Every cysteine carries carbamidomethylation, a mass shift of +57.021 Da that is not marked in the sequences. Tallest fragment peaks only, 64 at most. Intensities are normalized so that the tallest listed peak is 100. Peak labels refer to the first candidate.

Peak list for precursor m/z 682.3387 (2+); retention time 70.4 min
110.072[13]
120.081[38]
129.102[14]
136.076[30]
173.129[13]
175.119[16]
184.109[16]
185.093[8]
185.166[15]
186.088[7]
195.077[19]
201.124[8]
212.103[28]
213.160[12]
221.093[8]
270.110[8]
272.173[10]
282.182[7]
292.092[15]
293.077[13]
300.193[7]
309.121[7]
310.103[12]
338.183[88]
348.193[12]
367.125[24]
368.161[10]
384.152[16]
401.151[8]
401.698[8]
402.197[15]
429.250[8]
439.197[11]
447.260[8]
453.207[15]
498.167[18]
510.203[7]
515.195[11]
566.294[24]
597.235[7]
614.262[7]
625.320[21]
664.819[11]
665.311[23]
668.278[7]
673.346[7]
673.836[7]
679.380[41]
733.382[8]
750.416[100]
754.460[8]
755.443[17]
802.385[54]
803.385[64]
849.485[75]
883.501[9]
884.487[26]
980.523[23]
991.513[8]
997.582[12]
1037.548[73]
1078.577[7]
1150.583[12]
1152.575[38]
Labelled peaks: 136.076 is imm. Y, 175.119 is y_1, 184.109 is a_2, 195.077 is b_2-NH3, 212.103 is b_2, 270.110 is internal PDG, 309.121 is b_3-H2O, 310.103 is b_3-NH3, 338.183 is y_2, 367.125 is b_4-NH3, 384.152 is b_4, 401.151 is internal PDGM, 453.207 is y_3, 498.167 is b_5-NH3, 515.195 is b_5, 566.294 is y_4, 597.235 is b_6-NH3, 614.262 is b_6, 625.320 is y_11++, 668.278 is b_7-NH3, 679.380 is y_5, 733.382 is y_6-NH3, 750.416 is y_6, 849.485 is y_7, 980.523 is y_8, 1037.548 is y_9, 1152.575 is y_10
Ranked matches:
  NPDGMVALLDYR 99%
Explained intensity: 58%; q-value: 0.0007; From protein: Translationally-controlled tumor protein (Tpt1, P63028); Position in protein: 141-152; Peptide ends: one end was not made by the enzyme; Residues whose order the peaks leave open: none

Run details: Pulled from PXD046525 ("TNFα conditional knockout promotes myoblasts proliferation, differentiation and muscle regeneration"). The analysed material came from Mus musculus. Sample conditions: material: primary myoblasts; genotype: floxed control (Tnf flox); time: 2 days differentiation; extract: nuclear protein fraction. Digested with trypsin. Acquired on Orbitrap Exploris 480 with HCD.